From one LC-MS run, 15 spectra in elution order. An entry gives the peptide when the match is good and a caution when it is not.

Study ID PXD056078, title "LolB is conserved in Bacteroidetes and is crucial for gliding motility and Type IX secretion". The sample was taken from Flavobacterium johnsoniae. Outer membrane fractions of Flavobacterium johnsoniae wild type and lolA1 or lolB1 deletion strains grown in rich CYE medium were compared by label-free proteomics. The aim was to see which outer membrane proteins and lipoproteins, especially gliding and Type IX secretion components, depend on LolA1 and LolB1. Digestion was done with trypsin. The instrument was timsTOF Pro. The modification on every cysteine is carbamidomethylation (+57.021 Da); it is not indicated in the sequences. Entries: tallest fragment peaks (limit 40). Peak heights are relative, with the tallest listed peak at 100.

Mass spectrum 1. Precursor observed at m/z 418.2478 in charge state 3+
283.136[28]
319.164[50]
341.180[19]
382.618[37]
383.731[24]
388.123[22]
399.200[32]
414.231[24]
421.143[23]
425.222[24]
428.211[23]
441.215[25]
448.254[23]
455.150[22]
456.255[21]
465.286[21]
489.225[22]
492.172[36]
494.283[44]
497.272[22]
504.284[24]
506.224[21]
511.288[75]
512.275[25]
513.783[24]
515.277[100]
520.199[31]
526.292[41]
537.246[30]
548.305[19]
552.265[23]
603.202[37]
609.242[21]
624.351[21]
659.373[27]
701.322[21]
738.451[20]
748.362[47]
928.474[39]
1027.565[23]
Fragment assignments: y3 319.164; y5 515.277; b5 497.272; b7 738.451; y10-H2O++ 504.284
Sequences that fit:
* VKPGDKIPVDGK [90%]
PTMs: none | Monoisotopic mass: 1251.7187 Da | Precursor mass error: +2.3 ppm | Share of listed intensity explained: 18% | Backbone bonds with an ion: 3 of 11 | Source protein: Heavy metal translocating P-type ATPase (Fjoh_3074, A5FFC0)

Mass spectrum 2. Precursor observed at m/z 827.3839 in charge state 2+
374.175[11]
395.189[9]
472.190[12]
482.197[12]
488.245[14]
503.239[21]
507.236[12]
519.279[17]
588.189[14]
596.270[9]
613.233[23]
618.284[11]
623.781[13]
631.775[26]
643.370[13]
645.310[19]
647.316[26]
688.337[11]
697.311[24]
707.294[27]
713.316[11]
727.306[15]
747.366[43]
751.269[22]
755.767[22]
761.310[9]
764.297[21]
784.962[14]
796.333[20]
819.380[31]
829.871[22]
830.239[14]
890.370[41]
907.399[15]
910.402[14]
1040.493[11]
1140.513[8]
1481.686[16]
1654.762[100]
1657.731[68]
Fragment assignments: y6 747.366; b3 374.175; b7 907.399; b6-NH3 727.306; b7-NH3 890.370
Sequences that fit:
* MLEQNQYTEDNIR [60%]

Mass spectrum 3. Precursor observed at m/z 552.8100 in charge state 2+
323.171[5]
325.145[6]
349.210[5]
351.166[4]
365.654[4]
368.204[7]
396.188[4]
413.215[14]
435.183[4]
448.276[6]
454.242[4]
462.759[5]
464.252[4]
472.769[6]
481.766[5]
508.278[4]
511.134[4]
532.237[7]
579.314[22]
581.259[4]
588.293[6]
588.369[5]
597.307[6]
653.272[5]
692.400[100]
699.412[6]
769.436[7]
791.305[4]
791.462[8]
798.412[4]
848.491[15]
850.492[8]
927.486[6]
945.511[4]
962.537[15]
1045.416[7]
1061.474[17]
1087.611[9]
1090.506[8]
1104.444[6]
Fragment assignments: y3 349.210; y4 448.276; y5 579.314; y6 692.400; y7 791.462; y8 848.491; y9 962.537; y9++ 481.766; b5 413.215; y9-NH3 945.511; y9-H2O++ 472.769; b5-NH3 396.188; b6-H2O 508.278
Sequences that fit:
* AANGVIMVTTK [99%]
PTMs: none | Monoisotopic mass: 1103.6009 Da | Precursor mass error: +4.1 ppm | Share of listed intensity explained: 56% | Backbone bonds with an ion: 7 of 10 | Source protein: SusC-like TonB-dependent receptor (Fjoh_3127, A5FF77)

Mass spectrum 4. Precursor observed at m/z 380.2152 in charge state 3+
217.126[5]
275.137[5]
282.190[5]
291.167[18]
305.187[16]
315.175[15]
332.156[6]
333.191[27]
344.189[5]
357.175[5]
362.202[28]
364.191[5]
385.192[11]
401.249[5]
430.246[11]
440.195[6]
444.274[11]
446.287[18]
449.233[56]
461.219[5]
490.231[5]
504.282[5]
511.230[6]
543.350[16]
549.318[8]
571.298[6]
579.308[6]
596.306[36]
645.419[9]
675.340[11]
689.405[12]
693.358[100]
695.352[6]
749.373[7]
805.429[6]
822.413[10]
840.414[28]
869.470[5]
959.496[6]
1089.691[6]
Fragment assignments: y3 291.167; y4 362.202; y5 449.233; y6 596.306; y7 693.358; y8 840.414; y4-H2O 344.189; y7-H2O 675.340; y8-H2O 822.413; internal GKF 333.191; internal GKFP 430.246; internal PFSAS 490.231
Sequences that fit:
* IGKFPFSASGK [99%]
PTMs: none | Monoisotopic mass: 1137.6182 Da | Precursor mass error: +4.8 ppm | Share of listed intensity explained: 60% | Backbone bonds with an ion: 6 of 10

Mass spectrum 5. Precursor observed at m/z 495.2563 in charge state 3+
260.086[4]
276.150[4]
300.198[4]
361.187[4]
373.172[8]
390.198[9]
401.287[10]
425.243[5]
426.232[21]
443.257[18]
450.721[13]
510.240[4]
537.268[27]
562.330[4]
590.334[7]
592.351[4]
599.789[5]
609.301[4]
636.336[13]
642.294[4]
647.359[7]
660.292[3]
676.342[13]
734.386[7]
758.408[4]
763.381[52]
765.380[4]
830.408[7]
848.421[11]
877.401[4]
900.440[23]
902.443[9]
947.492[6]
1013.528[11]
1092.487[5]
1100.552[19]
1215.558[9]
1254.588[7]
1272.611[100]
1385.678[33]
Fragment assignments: y2 276.150; y3 390.198; y4 537.268; y5 636.336; b4 443.257; b5 590.334; b6 647.359; b7 734.386; b8 848.421; b9 947.492; y3-NH3 373.172; y8-NH3 877.401; b4-H2O 425.243; b4-NH3 426.232; b8-H2O 830.408; internal NVF 361.187
Sequences that fit:
* KSNLFGSNVFNEK [99%]
PTMs: none | Monoisotopic mass: 1482.7467 Da | Precursor mass error: +0.3 ppm | Share of listed intensity explained: 31% | Backbone bonds with an ion: 8 of 12
Looks chimeric with: VIGDSLHSCDLLR/3 at m/z 495.59, with y3 401.287; y5 676.342; y6 763.381; y7 900.440; y9 1100.552; y12 1385.678

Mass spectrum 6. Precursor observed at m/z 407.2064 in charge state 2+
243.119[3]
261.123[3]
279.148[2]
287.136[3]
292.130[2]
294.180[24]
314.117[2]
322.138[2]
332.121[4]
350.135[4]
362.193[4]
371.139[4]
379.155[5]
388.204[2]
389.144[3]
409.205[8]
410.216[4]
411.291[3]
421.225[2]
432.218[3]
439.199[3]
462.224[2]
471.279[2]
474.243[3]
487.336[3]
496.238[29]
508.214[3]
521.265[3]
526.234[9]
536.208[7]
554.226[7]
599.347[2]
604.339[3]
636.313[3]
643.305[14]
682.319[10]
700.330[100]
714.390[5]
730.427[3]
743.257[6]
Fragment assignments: y2 294.180; y3 409.205; y4 496.238; y5 643.305; y6 700.330; y6-H2O 682.319; internal GFS 292.130; internal FSD-H2O 332.121; internal FSD 350.135
Sequences that fit:
* IGFSDFK [90%]
PTMs: none | Monoisotopic mass: 812.4069 Da | Precursor mass error: -10.6 ppm | Share of listed intensity explained: 64% | Backbone bonds with an ion: 5 of 6 | Source protein: 2-succinyl-5-enolpyruvyl-6-hydroxy-3-cyclohexene-1-carboxylate synthase (menD, A5FG67)

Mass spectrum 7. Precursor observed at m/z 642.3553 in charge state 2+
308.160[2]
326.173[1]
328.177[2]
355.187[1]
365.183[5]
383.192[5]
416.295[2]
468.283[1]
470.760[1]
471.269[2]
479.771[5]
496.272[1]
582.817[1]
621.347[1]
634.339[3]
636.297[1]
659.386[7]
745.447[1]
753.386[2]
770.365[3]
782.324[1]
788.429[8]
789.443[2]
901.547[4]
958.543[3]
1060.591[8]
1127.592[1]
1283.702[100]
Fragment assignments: y3 416.295; y5 659.386; y6 788.429; y8 958.543; y8++ 479.771; b3 326.173; b4 383.192; b5 496.272; b7 753.386; y8-H2O++ 470.760; b3-H2O 308.160; b4-H2O 365.183; a5 468.283; p 1283.702
Sequences that fit:
* (pyro)-QLTGLEQDKLR [99%]
PTMs: cyclisation to pyroglutamate on the N-terminus | Monoisotopic mass: 1282.6881 Da | Precursor mass error: +6.2 ppm | Share of listed intensity explained: 82% | Backbone bonds with an ion: 6 of 10 | Source protein: DNA gyrase subunit A (gyrA, A0A1J7BSC7)

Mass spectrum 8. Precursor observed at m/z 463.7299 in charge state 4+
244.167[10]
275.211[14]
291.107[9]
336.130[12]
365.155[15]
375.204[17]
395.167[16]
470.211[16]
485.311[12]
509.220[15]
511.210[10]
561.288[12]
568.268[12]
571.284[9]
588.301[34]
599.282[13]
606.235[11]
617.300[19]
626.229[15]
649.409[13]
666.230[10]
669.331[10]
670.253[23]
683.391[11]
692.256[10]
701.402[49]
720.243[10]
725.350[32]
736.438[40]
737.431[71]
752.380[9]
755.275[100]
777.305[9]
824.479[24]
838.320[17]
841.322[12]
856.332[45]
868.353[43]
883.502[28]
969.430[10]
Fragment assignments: y2 275.211; y5 649.409; y6 736.438; y7 883.502; b6 670.253; b8 856.332; b9 969.430; y4-NH3 485.311; b5-H2O++ 291.107; b8-H2O 838.320; internal FNL 375.204; internal HAGE 395.167
Sequences that fit:
* TDMNHAGEIFSFNLKK [90%]
PTMs: none | Monoisotopic mass: 1850.8985 Da | Precursor mass error: -4.3 ppm | Share of listed intensity explained: 29% | Backbone bonds with an ion: 6 of 15 | Source protein: Peptidase S9, prolyl oligopeptidase active site domain protein (Fjoh_0636, A5FM97)

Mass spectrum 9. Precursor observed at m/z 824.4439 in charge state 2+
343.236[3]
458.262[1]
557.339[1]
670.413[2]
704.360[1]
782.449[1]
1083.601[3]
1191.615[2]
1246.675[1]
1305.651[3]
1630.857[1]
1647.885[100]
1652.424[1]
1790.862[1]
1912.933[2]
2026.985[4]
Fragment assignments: y3 343.236; y4 458.262; y5 557.339; y6 670.413; y10 1083.601; y11 1246.675; b11 1305.651; p 1647.885
Sequences that fit:
* KLCYGLNELVDPVK [90%]
PTMs: only the fixed ones | Monoisotopic mass: 1646.8702 Da | Precursor mass error: +1.9 ppm | Share of listed intensity explained: 89% | Backbone bonds with an ion: 6 of 13

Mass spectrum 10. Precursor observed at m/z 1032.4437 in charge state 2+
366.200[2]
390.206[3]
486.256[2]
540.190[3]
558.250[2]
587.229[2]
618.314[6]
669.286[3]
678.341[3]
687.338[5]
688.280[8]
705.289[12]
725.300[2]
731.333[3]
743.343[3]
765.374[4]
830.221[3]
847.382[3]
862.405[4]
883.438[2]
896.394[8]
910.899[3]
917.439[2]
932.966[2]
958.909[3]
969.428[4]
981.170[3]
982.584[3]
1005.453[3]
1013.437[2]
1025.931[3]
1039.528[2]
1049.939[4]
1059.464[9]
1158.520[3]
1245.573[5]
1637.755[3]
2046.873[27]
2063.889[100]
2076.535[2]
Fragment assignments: y4 390.206; y6 618.314; y8 896.394; y9 1059.464; y10 1158.520; y11 1245.573; b6 705.289; y17-H2O++ 958.909
Sequences that fit:
* EDQQGFNSVYM(ox)MLDSGAR [45%]
* EDQQGFNSVYMM(ox)LDSGAR [45%]
The fragments leave the site open.
Source protein: DNA-directed RNA polymerase subunit beta' (rpoC, A5FIJ4)

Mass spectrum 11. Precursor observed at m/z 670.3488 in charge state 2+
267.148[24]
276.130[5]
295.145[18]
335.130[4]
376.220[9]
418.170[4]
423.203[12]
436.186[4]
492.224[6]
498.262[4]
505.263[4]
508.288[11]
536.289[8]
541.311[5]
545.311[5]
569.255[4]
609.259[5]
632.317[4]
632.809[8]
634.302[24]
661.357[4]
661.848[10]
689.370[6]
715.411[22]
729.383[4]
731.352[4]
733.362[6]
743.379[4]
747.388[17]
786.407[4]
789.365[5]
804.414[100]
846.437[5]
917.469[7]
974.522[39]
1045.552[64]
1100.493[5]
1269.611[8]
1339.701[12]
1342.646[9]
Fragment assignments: y4 376.220; y5 505.263; y6 634.302; y7 747.388; y8 804.414; y10 974.522; y11 1045.552; b2 295.145; b4 423.203; b5 536.289; y7-H2O 729.383; y8-H2O 786.407; a2 267.148; p 1339.701
Sequences that fit:
* FFAGIGIEEASAK [99%]
PTMs: none | Monoisotopic mass: 1338.6820 Da | Precursor mass error: +0.8 ppm | Share of listed intensity explained: 67% | Backbone bonds with an ion: 8 of 12

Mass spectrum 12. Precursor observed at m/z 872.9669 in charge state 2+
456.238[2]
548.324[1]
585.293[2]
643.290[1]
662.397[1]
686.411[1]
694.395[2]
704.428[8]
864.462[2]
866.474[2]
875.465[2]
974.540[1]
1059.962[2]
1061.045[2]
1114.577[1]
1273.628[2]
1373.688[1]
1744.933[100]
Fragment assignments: y5 704.428; y12++ 694.395; b6 643.290; p-NH3++ 864.462; p 1744.933
Sequences that fit:
* EVEVEGIGLDPLYRR [60%]

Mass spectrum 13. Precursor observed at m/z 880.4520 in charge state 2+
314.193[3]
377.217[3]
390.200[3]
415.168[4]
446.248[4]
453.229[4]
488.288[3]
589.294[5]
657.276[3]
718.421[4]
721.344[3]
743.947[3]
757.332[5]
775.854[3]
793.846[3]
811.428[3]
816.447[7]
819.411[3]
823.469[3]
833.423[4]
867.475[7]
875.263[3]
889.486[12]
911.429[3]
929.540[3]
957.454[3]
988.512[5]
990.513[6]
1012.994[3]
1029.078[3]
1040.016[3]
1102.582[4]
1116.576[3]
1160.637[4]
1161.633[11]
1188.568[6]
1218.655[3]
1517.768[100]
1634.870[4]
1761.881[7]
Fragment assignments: y7 889.486; y8 990.513; y10 1160.637; y13 1517.768; internal PMEG 415.168
Sequences that fit:
* ELPMEGITSQWLLDK [90%]
PTMs: none | Monoisotopic mass: 1758.8862 Da | Precursor mass error: +1.8 ppm | Share of listed intensity explained: 47% | Backbone bonds with an ion: 4 of 14 | Source protein: UDP-N-acetylmuramate--L-alanine ligase (murC, A5FIY4)

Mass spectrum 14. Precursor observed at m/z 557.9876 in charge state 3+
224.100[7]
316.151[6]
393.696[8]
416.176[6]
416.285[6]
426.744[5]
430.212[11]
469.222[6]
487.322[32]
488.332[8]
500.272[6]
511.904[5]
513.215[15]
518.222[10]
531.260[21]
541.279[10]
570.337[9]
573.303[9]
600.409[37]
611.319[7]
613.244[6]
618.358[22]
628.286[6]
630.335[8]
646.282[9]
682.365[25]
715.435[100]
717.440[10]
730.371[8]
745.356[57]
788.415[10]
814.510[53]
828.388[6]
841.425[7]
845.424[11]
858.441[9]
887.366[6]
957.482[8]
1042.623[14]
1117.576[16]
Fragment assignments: y4 416.285; y5 487.322; y6 600.409; y7 715.435; y8 814.510; y10 1042.623; b4 430.212; b5 531.260; b6 630.335; b7 745.356; b8 858.441; internal TVD 316.151
Sequences that fit:
* VQMATVDIVDIAGLVK [99%]
PTMs: none | Monoisotopic mass: 1670.9277 Da | Precursor mass error: +7.9 ppm | Share of listed intensity explained: 58% | Backbone bonds with an ion: 9 of 15 | Source protein: Ribosome-binding ATPase YchF (ychF, A0A1J7BSA8)

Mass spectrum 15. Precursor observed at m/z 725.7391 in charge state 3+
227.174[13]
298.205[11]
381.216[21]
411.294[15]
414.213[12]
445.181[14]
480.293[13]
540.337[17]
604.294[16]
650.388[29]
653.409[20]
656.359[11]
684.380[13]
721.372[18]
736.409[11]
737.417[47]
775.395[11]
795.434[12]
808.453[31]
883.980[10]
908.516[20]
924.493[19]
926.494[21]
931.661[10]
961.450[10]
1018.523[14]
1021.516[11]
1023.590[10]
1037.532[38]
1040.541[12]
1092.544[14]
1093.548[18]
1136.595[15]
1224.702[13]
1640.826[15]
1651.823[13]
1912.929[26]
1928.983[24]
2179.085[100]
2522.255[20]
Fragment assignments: y3 381.216; y6 650.388; y7 737.417; y8 808.453; y10 1037.532; y11 1136.595; y16 1651.823; b2 227.174; b4 411.294; b9-H2O 908.516
Sequences that fit:
* LIAILEGESLVNDASGLVAYK [90%]
PTMs: none | Monoisotopic mass: 2174.1835 Da | Precursor mass error: +5.5 ppm | Share of listed intensity explained: 32% | Backbone bonds with an ion: 9 of 20 | Source protein: Na+/H+ antiporter (BKM63_19640, A0A1J7CF53)